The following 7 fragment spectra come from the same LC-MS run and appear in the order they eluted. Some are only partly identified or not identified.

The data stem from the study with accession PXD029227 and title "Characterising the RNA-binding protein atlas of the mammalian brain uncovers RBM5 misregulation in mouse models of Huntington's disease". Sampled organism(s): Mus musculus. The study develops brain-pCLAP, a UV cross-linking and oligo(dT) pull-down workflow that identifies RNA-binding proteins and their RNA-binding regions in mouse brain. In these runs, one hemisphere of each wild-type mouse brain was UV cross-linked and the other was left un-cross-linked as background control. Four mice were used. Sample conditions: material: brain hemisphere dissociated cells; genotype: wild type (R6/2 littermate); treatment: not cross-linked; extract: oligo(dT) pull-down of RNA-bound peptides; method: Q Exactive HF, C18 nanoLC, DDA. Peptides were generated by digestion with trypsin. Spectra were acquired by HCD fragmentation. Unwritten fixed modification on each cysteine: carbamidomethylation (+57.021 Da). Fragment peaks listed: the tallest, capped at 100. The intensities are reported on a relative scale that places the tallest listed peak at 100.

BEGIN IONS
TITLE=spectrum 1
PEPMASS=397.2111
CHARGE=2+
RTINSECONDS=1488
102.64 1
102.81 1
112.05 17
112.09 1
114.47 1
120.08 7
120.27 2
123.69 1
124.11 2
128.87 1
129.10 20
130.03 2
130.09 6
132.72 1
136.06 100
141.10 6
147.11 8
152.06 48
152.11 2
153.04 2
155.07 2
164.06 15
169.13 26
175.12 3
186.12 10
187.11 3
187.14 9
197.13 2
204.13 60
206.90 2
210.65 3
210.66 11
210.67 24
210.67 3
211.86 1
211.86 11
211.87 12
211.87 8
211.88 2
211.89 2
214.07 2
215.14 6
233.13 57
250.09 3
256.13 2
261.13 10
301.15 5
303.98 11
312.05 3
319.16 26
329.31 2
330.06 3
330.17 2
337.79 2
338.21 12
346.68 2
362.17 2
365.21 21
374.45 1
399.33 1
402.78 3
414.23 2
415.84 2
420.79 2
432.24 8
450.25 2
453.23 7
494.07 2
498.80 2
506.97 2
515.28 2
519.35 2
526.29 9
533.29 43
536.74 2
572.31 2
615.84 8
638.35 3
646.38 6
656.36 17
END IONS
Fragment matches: 147.11 (y1), 204.13 (y2), 319.16 (y3), 432.24 (y4), 533.29 (y5), 646.38 (y6), 261.13 (b2), 362.17 (b3), 129.10 (y1-H2O), 130.09 (y1-NH3), 186.12 (y2-H2O), 187.11 (y2-NH3), 301.15 (y3-H2O), 414.23 (y4-H2O), 515.28 (y5-H2O), 197.13 (b2-CH4SO), 526.29 (b5-CH4SO), 233.13 (a2), 365.21 (precursor-CH4SO^2), 330.17 (internal TID)
Peptide: M[Oxidation]ITIDGK - almost certain
Elemental formula: C33H60N8O12S | Theoretical neutral mass: 792.4051 Da | Intensity explained: 41% | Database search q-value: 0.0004 | Protein: Ras-related protein Rab-2A (Rab2a, P53994)

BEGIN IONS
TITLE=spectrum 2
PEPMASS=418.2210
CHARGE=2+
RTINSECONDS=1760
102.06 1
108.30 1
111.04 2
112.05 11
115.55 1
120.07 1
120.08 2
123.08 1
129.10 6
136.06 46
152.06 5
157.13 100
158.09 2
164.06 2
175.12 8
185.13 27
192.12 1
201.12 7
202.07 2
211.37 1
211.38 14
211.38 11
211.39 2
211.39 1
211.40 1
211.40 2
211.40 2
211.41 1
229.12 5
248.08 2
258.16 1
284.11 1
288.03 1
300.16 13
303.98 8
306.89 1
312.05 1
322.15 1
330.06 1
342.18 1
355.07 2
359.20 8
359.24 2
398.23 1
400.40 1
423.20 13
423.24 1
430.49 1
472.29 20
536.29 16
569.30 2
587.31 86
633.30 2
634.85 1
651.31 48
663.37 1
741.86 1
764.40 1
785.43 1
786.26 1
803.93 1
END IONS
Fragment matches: 175.12 (y1), 322.15 (y2), 423.20 (y3), 536.29 (y4), 651.31 (y5), 764.40 (y6), 185.13 (b2), 300.16 (b3), 158.09 (y1-NH3), 258.16 (y2-CH4SO), 359.20 (y3-CH4SO), 472.29 (y4-CH4SO), 587.31 (y5-CH4SO), 633.30 (y5-H2O), 157.13 (a2), 201.12 (internal LD-CO), 229.12 (internal LD)
Peptide: ALDLTM[Oxidation]R - almost certain
Elemental formula: C34H62N10O12S | Theoretical neutral mass: 834.4269 Da | Intensity explained: 70% | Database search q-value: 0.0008 | Protein: Cytochrome b-c1 complex subunit 7 (Uqcrb, Q9D855)

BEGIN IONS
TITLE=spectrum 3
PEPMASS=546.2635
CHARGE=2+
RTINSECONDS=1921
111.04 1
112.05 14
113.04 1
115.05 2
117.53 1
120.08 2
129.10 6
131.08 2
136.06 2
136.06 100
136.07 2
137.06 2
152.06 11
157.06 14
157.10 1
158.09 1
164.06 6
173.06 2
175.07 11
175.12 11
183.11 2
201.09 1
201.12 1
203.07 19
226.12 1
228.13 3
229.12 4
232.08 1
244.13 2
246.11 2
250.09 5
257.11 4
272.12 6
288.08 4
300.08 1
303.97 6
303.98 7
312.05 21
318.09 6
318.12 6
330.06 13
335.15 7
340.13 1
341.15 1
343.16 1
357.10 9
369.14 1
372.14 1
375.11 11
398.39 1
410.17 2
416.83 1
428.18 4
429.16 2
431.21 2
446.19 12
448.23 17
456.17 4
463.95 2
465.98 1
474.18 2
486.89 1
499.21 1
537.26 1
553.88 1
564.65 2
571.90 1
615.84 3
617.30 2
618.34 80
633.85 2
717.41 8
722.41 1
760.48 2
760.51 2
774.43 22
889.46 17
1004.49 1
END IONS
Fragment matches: 175.12 (y1), 335.15 (y2), 448.23 (y3), 618.34 (y5), 717.41 (y6), 774.43 (y7), 889.46 (y8), 1004.49 (y9), 203.07 (b2), 318.09 (b3), 375.11 (b4), 474.18 (b5), 158.09 (y1-NH3), 318.12 (y2-NH3), 431.21 (y3-NH3), 300.08 (b3-H2O), 357.10 (b4-H2O), 456.17 (b5-H2O), 175.07 (a2), 446.19 (a5), 537.26 (precursor-H2O^2), 129.10 (internal GV-CO), 157.10 (internal GV), 173.06 (internal DG), 228.13 (internal GVA), 272.12 (internal DGV), 288.08 (internal DDG), 343.16 (internal DGVA)
Peptide: SDDGVAVICR - almost certain
Elemental formula: C43H74N14O17S | Theoretical neutral mass: 1090.5077 Da | Intensity explained: 51% | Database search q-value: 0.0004 | Protein: Cell adhesion molecule 2 (Cadm2, Q8BLQ9)

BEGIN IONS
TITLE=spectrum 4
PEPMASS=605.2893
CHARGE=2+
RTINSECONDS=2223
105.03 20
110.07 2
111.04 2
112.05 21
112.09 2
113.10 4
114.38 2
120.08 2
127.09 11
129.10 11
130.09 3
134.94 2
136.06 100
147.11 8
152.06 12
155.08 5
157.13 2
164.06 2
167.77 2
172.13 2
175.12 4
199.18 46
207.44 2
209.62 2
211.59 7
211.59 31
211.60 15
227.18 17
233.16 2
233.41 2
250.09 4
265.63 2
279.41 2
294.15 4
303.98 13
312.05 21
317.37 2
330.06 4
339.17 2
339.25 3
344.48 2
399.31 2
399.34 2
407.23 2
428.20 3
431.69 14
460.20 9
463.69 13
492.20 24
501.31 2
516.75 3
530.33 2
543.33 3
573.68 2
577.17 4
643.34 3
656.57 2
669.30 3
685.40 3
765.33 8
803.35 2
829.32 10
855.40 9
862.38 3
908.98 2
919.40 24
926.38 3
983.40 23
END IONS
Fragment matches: 147.11 (y1), 294.15 (y2), 407.23 (y3), 669.30 (y5), 829.32 (y6), 926.38 (y7), 463.69 (y7^2), 983.40 (y8), 492.20 (y8^2), 227.18 (b2), 803.35 (b7), 129.10 (y1-H2O), 130.09 (y1-NH3), 765.33 (y6-CH4SO), 862.38 (y7-CH4SO), 431.69 (y7-CH4SO^2), 919.40 (y8-CH4SO), 460.20 (y8-CH4SO^2), 199.18 (a2)
Peptide: LLGPCM[Oxidation]DIM[Oxidation]K - almost certain
Elemental formula: C50H88N12O16S3 | Theoretical neutral mass: 1208.5603 Da | Intensity explained: 39% | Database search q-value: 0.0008 | Protein: cAMP-dependent protein kinase type II-alpha regulatory subunit (Prkar2a, P12367)

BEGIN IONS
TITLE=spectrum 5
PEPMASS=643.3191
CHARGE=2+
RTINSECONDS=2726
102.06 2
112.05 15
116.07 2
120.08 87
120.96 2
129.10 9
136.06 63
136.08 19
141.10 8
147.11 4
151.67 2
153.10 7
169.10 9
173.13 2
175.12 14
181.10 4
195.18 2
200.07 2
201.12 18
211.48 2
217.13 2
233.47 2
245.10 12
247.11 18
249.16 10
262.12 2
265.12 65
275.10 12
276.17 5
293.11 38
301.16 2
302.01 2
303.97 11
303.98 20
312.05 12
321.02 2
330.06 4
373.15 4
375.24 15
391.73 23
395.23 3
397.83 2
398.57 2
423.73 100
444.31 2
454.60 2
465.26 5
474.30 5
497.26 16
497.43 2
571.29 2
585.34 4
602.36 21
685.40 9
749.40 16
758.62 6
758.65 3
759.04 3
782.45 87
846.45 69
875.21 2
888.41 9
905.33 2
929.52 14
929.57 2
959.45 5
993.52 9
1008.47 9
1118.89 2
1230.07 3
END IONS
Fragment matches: 175.12 (y1), 276.17 (y2), 375.24 (y3), 474.30 (y4), 602.36 (y5), 749.40 (y6), 846.45 (y7), 423.73 (y7^2), 993.52 (y8), 497.26 (y8^2), 293.11 (b2), 585.34 (y5-NH3), 685.40 (y6-CH4SO), 782.45 (y7-CH4SO), 391.73 (y7-CH4SO^2), 929.52 (y8-CH4SO), 465.26 (y8-CH4SO^2), 275.10 (b2-H2O), 102.06 (a1), 265.12 (a2), 173.13 (internal VT-CO), 201.12 (internal VT), 245.10 (internal PM[Oxidation]), 373.15 (internal PM[Oxidation]Q), 571.29 (internal PM[Oxidation]QVV), 120.08 (imm(F)), 136.08 (imm(Y))
Peptide: EYFPM[Oxidation]QVVTR - almost certain
Elemental formula: C58H88N14O17S | Theoretical neutral mass: 1284.6173 Da | Intensity explained: 71% | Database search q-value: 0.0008 | Protein: Thimet oligopeptidase (Thop1, Q8C1A5)

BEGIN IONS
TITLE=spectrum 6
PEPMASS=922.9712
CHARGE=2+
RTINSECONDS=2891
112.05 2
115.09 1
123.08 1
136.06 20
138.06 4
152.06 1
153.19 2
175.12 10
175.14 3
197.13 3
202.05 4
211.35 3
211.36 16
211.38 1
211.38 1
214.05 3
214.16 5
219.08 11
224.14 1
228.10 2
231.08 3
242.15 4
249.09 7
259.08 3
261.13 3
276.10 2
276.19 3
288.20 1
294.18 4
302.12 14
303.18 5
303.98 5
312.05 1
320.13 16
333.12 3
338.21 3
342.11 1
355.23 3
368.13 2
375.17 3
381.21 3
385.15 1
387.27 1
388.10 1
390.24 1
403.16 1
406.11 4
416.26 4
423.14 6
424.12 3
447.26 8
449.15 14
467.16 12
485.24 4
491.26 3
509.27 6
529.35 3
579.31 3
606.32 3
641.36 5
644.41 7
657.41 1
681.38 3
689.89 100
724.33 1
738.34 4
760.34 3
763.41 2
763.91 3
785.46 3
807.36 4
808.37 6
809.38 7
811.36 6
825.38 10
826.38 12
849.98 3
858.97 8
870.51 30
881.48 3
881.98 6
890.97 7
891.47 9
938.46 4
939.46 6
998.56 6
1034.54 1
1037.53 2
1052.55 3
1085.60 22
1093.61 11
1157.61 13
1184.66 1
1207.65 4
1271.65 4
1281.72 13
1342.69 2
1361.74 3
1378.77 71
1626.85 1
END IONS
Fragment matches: 175.12 (y1), 288.20 (y2), 387.27 (y3), 644.41 (y6), 870.51 (y8), 998.56 (y9), 1085.60 (y10), 1184.66 (y11), 1281.72 (y12), 641.36 (y12^2), 1378.77 (y13), 689.89 (y13^2), 763.41 (y14^2), 1626.85 (y15), 219.08 (b2), 320.13 (b3), 467.16 (b4), 760.34 (b7), 1361.74 (y13-NH3), 681.38 (y13-NH3^2), 302.12 (b3-H2O), 403.16 (b4-CH4SO), 449.15 (b4-H2O), 890.97 (precursor-CH4SO^2), 197.13 (internal PV), 231.08 (internal M[Oxidation]T-H2O), 249.09 (internal M[Oxidation]T), 294.18 (internal PPV), 381.21 (internal PPVS), 509.27 (internal PPVSQ), 606.32 (internal PPVSQP), 763.91 (y14^2 13C), 891.47 (precursor-CH4SO^2 13C)
Peptide: AM[Oxidation]TM[Oxidation]PPVSQPEGSIVLR - almost certain
Elemental formula: C78H133N21O26S2 | Theoretical neutral mass: 1843.9172 Da | Intensity explained: 59% | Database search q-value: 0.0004 | Protein: Spectrin beta chain (Sptbn2, Q68FG2)

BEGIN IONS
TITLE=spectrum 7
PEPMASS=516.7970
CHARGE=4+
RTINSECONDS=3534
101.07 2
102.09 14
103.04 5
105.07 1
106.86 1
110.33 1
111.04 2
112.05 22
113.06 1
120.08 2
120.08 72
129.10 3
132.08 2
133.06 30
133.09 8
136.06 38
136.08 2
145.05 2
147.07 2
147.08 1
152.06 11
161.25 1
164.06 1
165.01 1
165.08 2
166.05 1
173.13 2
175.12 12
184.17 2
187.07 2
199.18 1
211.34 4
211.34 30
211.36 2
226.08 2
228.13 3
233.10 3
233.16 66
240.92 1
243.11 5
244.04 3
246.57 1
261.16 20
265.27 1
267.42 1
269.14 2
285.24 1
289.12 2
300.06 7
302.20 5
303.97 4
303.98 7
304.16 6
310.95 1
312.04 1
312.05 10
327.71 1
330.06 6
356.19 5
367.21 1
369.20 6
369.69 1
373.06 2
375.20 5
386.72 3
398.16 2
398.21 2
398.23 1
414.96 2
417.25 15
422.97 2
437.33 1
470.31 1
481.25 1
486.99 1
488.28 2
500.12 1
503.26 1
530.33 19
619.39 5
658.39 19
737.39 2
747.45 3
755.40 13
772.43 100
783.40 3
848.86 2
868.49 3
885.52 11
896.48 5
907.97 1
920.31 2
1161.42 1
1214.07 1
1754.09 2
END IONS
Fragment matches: none made
Peptide: no reliable match